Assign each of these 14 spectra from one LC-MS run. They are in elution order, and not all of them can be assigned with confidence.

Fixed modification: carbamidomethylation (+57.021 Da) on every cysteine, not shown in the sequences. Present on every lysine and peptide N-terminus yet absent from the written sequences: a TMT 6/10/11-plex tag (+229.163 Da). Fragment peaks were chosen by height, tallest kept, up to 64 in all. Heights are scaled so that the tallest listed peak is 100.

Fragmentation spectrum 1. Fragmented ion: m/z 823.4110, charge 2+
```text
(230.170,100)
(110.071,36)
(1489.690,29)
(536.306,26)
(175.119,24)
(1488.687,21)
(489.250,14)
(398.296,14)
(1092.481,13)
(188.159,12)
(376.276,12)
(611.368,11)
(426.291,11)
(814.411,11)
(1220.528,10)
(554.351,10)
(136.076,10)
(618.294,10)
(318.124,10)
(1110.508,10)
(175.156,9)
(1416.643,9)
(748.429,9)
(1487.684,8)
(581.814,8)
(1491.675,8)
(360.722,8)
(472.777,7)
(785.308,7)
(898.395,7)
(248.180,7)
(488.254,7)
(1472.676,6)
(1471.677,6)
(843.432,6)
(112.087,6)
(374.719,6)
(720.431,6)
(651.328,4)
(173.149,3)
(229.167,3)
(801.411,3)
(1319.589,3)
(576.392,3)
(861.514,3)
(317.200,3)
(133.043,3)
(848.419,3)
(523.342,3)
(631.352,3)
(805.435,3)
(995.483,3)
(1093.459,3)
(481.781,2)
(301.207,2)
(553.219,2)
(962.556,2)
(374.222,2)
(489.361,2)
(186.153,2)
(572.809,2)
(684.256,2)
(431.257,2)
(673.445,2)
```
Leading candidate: PVQGHLTMSMCR, 99%
Ions assigned:
mz,ion
230.170,whole tag
110.071,imm H
175.119,y1
398.296,a2
1092.481,y9
611.368,b4
426.291,b2
814.411,parent-H2O++
1220.528,y10
554.351,b3
318.124,y2-NH3
748.429,b5
581.814,b9-H2O++
472.777,b7-H2O++
785.308,y6
898.395,y7
1472.676,b11 13C
1471.677,b11
112.087,imm R-NH3
720.431,a5
1319.589,y11
861.514,b6
133.043,imm C(cam)
481.781,b7++
553.219,y4
962.556,b7
684.256,y5
431.257,b6++

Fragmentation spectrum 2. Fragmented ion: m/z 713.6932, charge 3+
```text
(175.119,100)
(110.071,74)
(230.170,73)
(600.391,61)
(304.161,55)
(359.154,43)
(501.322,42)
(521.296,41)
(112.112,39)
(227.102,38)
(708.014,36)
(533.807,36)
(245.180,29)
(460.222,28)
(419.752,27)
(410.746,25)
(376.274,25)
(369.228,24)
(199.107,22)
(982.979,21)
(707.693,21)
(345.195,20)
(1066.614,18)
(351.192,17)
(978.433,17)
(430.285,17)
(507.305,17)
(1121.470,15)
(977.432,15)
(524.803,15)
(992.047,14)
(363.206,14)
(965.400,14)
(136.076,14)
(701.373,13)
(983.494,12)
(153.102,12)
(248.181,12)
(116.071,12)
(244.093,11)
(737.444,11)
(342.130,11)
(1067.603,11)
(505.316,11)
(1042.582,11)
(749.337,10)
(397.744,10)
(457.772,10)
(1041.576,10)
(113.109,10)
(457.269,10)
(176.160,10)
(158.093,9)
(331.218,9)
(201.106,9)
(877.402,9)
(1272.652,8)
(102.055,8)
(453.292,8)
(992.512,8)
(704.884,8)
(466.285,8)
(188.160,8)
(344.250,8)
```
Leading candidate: none found

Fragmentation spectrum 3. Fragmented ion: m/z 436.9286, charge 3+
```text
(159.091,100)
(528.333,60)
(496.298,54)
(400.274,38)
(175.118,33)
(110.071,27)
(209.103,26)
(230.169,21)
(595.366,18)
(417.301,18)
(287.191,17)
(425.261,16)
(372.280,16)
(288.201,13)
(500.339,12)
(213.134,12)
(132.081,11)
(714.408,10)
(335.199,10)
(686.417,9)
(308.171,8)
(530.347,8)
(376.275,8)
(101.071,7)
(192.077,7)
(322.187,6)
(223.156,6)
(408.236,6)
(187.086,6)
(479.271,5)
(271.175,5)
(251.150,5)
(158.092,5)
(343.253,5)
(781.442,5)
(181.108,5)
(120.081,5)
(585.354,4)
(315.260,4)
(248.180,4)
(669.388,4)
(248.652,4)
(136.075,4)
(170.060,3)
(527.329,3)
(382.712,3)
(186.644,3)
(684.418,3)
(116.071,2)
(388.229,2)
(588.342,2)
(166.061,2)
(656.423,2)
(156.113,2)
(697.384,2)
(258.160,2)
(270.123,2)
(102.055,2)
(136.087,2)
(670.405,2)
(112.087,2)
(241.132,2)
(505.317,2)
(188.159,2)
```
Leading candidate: GLQWVAHIR, 75%
Ions assigned:
mz,ion
159.091,imm W
528.333,b3
496.298,y4
400.274,b2
175.118,y1
110.071,imm H
209.103,internal AH
230.169,whole tag
595.366,y5
287.191,b1
425.261,y3
372.280,a2
288.201,y2
500.339,a3
213.134,y3++
714.408,b4
686.417,a4
308.171,internal VAH
101.071,imm Q
322.187,internal AHI
223.156,internal HI-CO
408.236,y3-NH3
479.271,y4-NH3
271.175,y2-NH3
251.150,internal HI
158.092,y1-NH3
781.442,y6
181.108,internal AH-CO
248.652,y4++
382.712,y6-NH3++
697.384,b4-NH3
112.087,imm R-NH3

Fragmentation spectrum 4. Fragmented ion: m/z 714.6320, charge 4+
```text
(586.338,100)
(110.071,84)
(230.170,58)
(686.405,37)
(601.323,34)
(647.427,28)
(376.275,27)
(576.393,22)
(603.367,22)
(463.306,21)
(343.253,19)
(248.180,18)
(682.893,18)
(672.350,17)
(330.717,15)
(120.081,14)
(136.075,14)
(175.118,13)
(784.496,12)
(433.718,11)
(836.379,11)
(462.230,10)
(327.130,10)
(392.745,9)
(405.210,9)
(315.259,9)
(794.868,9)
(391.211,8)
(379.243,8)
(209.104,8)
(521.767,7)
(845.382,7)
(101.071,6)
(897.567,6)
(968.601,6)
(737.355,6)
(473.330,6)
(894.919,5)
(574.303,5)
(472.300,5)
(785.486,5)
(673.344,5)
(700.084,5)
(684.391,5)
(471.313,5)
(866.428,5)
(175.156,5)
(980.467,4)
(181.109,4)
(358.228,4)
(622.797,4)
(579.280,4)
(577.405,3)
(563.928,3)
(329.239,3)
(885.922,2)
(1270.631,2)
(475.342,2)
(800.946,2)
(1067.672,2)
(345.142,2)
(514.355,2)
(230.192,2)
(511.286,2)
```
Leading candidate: QQN(deam)AHGGFSSTQDTVVALHALSK, 90%; or QQ(deam)NAHGGFSSTQDTVVALHALSK, 10%
Ions assigned under the best match:
mz,ion
110.071,imm H
230.170,whole tag
601.323,b3
647.427,y4
376.275,y1
576.393,y3
463.306,y2
672.350,b4
120.081,imm F
784.496,y5
433.718,b6++
836.379,b14-H2O++
462.230,b7++
327.130,internal TQD-H2O
392.745,y5++
405.210,b5++
794.868,b13++
209.104,internal AH
845.382,b14++
101.071,imm Q
897.567,y6
968.601,y7
737.355,b12++
894.919,b15++
866.428,b6
181.109,internal AH-CO
358.228,b1
622.797,b10++
579.280,b9++
885.922,b15-H2O++
1067.672,y8
345.142,internal TQD

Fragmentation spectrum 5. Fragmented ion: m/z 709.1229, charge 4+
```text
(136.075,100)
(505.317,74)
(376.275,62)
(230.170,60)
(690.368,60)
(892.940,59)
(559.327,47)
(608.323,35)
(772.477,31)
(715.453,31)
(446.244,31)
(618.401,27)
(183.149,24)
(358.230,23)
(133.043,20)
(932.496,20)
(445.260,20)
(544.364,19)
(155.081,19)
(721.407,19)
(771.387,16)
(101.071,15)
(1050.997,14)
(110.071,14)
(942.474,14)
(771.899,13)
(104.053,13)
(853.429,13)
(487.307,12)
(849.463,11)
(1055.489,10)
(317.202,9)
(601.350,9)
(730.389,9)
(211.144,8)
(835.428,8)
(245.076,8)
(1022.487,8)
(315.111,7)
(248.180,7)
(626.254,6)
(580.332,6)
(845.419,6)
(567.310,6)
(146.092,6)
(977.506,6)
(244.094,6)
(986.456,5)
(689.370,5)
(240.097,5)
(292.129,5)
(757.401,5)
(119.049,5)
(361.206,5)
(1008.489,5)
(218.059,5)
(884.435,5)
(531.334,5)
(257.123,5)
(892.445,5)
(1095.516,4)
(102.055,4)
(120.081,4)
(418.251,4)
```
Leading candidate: SEIMYSDEKQDVCGP(ox)LEK at M+2, 90%
Ions assigned:
mz,ion
136.075,imm Y
505.317,y2
376.275,y1
230.170,whole tag
690.368,b4
892.940,b11++
559.327,b3
446.244,b2
618.401,y3
133.043,imm C(cam)
101.071,imm Q
1050.997,b14++
942.474,b12++
104.053,imm M
853.429,b5
487.307,y2-H2O
1055.489,b7
317.202,b1
601.350,internal KQD
730.389,internal DEKQ
835.428,b10++
245.076,internal DE
1022.487,b13++
244.094,internal QD
689.370,internal SDEK
218.059,internal CG
884.435,b11-NH3++
531.334,a3
102.055,imm E
418.251,a2

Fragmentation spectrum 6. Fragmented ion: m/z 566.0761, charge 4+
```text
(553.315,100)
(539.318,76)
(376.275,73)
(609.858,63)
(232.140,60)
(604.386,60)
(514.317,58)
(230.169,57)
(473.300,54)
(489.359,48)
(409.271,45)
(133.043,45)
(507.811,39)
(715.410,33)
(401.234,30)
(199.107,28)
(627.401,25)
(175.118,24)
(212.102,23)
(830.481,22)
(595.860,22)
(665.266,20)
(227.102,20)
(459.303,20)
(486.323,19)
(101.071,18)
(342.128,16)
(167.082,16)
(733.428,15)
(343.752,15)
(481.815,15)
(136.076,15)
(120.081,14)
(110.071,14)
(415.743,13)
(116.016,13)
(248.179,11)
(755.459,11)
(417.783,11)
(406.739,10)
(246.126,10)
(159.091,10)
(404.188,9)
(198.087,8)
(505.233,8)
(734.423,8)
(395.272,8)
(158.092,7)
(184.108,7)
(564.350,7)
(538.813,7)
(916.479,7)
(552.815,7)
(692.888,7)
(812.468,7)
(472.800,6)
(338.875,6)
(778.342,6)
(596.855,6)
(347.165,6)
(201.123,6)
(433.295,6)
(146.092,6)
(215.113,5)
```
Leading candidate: KVMQCLPNPEDLK at M+2, 99%
Ions assigned:
mz,ion
553.315,b5++
376.275,y1
609.858,b6++
604.386,y3
230.169,whole tag
473.300,b4++
489.359,y2
409.271,b3++
133.043,imm C(cam)
715.410,b8++
830.481,y5
101.071,imm Q
342.128,internal PED
733.428,y4
343.752,b2++
415.743,y5++
406.739,y5-H2O++
812.468,y5-H2O

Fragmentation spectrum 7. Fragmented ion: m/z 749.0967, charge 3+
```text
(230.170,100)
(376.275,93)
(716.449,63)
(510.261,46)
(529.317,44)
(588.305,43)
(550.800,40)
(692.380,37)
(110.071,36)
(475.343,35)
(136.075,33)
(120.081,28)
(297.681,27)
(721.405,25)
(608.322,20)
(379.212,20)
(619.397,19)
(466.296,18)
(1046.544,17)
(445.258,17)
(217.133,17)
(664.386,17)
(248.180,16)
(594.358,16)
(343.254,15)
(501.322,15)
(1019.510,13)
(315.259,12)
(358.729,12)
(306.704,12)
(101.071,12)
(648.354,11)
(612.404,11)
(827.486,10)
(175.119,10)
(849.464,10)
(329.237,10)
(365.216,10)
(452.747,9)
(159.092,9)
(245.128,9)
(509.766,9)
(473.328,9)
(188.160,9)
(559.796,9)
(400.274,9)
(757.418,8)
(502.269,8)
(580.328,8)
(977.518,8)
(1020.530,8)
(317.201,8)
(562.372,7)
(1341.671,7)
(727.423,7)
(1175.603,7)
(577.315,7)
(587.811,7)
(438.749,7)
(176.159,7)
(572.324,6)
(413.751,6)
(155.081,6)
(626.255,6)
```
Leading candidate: VHQYFN(deam)VGLIQPGSVK, 99%
Ions assigned:
mz,ion
230.170,whole tag
376.275,y1
716.449,y5
510.261,b6++
588.305,b8++
692.380,b10-H2O++
110.071,imm H
475.343,y2
136.075,imm Y
120.081,imm F
297.681,b3++
379.212,b4++
619.397,y4
466.296,b2
594.358,b3
1019.510,b6
358.729,y5++
101.071,imm Q
827.486,y6-NH3
329.237,b1
452.747,b5++
559.796,b7++
757.418,b4
562.372,y3
1175.603,b8
413.751,y6-H2O++
155.081,internal PG

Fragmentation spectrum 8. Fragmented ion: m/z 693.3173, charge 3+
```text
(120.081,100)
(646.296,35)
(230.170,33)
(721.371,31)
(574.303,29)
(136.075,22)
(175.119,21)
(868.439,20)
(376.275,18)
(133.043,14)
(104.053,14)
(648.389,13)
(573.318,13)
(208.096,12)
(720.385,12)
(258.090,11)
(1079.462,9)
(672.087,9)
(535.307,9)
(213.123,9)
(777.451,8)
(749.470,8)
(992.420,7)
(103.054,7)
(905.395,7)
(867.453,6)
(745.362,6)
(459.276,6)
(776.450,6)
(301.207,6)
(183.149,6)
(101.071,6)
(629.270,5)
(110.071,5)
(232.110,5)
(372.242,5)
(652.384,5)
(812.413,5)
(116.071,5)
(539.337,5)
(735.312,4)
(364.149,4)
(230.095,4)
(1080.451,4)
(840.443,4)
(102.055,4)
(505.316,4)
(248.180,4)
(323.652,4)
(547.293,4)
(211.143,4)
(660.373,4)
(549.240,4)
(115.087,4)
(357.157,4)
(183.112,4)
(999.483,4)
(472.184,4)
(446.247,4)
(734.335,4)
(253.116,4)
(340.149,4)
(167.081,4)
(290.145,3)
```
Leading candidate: AASN(deam)FFMSSCVPCVDR, 95%
Ions assigned:
mz,ion
120.081,imm F
646.296,y5
230.170,whole tag
721.371,b5
574.303,b4
175.119,y1
868.439,b6
133.043,imm C(cam)
104.053,imm M
258.090,internal PC
1079.462,y9
992.420,y8
905.395,y7
745.362,y6
459.276,b3
301.207,b1
629.270,y5-NH3
372.242,b2
230.095,internal PC-CO
840.443,a6
323.652,y5++
549.240,y4
357.157,internal CVP
999.483,b7
472.184,internal PCVD
290.145,y2

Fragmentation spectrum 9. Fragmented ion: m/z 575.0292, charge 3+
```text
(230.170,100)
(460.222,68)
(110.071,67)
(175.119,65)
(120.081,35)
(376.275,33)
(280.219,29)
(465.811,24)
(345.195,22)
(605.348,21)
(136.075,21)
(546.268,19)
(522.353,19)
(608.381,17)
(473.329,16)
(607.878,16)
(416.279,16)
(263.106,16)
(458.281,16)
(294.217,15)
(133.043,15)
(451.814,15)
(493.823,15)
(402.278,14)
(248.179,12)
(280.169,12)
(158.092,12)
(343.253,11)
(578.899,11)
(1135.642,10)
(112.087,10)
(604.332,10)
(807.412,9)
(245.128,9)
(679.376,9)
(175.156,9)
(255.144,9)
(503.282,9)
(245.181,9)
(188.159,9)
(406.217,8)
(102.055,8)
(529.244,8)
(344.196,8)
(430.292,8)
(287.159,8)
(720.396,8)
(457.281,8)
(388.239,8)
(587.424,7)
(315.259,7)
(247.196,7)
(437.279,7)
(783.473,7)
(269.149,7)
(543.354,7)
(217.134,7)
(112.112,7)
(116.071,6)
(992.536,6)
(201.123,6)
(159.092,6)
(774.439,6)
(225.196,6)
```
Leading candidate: no reliable match

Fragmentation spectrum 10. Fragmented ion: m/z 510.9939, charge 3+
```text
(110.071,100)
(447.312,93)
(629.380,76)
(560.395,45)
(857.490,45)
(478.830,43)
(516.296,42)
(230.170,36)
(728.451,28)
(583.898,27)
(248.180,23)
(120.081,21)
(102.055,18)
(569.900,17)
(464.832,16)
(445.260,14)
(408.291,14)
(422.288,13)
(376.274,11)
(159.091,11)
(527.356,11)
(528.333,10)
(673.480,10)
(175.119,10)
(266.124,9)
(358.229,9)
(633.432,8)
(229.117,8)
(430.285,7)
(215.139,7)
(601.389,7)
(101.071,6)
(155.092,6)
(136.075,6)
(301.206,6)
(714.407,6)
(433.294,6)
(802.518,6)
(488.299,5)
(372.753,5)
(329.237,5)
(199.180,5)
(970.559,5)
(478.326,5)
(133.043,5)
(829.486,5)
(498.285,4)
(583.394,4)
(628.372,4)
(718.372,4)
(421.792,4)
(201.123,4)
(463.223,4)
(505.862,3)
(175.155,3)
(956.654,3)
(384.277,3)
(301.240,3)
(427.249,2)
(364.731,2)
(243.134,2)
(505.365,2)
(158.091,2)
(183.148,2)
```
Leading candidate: AQLSVKNRR at M+1, 65%; or AQSLVKNRR at M+1, 30%
Ions assigned under the best match:
mz,ion
629.380,b4
230.170,whole tag
728.451,b5
445.260,y3
175.119,y1
601.389,a4
101.071,imm Q
301.206,b1
802.518,y4
427.249,y3-H2O
158.091,y1-NH3

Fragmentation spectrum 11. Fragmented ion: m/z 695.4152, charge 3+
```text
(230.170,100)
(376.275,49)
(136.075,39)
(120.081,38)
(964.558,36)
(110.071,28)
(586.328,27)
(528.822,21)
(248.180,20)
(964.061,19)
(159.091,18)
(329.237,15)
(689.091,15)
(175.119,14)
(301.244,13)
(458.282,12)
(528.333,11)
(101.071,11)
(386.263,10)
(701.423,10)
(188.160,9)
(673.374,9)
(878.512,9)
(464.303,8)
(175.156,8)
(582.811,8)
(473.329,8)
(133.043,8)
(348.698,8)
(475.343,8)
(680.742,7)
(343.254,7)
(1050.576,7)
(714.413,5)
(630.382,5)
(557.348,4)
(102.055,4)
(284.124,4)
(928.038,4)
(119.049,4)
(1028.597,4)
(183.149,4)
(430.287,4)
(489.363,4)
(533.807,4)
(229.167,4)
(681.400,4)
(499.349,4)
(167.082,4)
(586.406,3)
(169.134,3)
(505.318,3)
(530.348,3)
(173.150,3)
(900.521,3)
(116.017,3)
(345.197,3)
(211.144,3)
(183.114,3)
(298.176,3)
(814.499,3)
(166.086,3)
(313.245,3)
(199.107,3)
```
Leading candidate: VGLMAIVDEATKK, carrying a sodium ion in place of a proton (+21.982 Da) at an undetermined site, 90%
Ions assigned:
mz,ion
230.170,whole tag
376.275,y1
586.328,y6++
528.822,y5++
329.237,b1
301.244,a1
386.263,b2
701.423,b5
878.512,y12++
630.382,b4
1028.597,b8
499.349,b3
530.348,internal ATK
814.499,b6

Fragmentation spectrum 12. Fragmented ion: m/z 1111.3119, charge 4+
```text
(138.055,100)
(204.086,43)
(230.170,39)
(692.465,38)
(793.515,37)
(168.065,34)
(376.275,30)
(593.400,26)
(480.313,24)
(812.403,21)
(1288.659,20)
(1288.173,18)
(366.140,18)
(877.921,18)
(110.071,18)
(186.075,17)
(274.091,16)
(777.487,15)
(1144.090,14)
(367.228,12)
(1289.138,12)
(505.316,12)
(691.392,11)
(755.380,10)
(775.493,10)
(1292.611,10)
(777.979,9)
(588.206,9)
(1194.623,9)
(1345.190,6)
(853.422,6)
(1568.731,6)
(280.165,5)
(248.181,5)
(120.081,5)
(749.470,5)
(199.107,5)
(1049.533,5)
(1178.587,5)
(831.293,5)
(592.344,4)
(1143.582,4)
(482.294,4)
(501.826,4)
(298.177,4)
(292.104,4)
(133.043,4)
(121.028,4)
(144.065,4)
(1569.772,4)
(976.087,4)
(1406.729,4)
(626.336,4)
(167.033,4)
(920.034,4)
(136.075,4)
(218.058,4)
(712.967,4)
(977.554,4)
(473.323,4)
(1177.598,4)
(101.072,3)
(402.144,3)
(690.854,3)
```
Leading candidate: HLIVTPSGCGEQ(deam)NMIGMTPTVIAVHYLDQTEQWEK, 70%; or HLIVTPSGCGEQN(deam)MIGMTPTVIAVHYLDQTEQWEK, 30%
Ions assigned under the best match:
mz,ion
230.170,whole tag
692.465,b4
793.515,b5
376.275,y1
593.400,b3
480.313,b2
812.403,b13++
1288.173,y20++
877.921,b14++
110.071,imm H
367.228,b1
505.316,y2
691.392,y3
755.380,b12++
775.493,b5-H2O
1292.611,y8
588.206,internal PSGCGE
853.422,y11++
280.165,internal VTP-H2O
199.107,internal TP
1049.533,y6
1143.582,y17++
482.294,internal PTVIA
298.177,internal VTP
133.043,imm C(cam)
626.336,b10++
136.075,imm Y
218.058,internal GC
1177.598,y7
101.072,imm Q
402.144,internal PSGC
690.854,b11++

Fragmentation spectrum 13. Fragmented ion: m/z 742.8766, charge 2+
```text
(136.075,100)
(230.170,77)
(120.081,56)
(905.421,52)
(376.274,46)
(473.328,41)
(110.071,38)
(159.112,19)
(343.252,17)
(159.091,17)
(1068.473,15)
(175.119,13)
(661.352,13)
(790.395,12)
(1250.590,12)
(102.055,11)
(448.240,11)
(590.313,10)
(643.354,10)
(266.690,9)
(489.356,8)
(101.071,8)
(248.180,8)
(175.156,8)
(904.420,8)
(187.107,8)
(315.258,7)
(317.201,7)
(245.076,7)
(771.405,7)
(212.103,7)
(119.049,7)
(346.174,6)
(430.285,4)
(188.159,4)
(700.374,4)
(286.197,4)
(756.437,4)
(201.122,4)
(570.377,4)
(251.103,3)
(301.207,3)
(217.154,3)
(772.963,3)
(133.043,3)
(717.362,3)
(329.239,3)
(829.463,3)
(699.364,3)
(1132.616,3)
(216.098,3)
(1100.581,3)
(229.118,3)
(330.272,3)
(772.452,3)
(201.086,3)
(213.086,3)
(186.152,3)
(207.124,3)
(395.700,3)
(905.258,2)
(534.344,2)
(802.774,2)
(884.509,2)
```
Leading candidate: LSCAEDYLSVV, 99%
Ions assigned:
mz,ion
136.075,imm Y
230.170,whole tag
905.421,b6
343.252,b1
661.352,b4
790.395,b5
1250.590,b9-H2O
102.055,imm E
590.313,b3
315.258,a1
430.285,b2
217.154,y2
133.043,imm C(cam)

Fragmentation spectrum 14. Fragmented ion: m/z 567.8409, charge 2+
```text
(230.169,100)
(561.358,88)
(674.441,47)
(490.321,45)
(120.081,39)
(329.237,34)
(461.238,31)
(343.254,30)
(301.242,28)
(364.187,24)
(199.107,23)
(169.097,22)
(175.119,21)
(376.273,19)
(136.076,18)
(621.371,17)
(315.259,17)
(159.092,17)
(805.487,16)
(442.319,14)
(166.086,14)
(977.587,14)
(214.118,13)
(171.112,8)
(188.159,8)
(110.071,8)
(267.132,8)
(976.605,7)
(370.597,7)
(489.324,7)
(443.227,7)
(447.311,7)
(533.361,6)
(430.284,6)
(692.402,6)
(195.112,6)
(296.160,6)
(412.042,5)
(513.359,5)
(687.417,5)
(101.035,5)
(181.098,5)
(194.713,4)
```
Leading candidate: IFAIPPTF, 99%
Ions assigned:
mz,ion
230.169,whole tag
561.358,b3
674.441,b4
490.321,b2
120.081,imm F
461.238,y4
343.254,b1
364.187,y3
199.107,internal PT
315.259,a1
166.086,y1
171.112,internal PT-CO
267.132,y2
443.227,y4-H2O
533.361,a3
195.112,internal PP
296.160,internal PPT
181.098,internal PT-H2O

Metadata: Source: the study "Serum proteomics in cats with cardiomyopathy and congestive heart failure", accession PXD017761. Taxonomy: Felis catus. Recorded for this sample: material: serum. The sample was digested using trypsin. These spectra were measured on Q Exactive.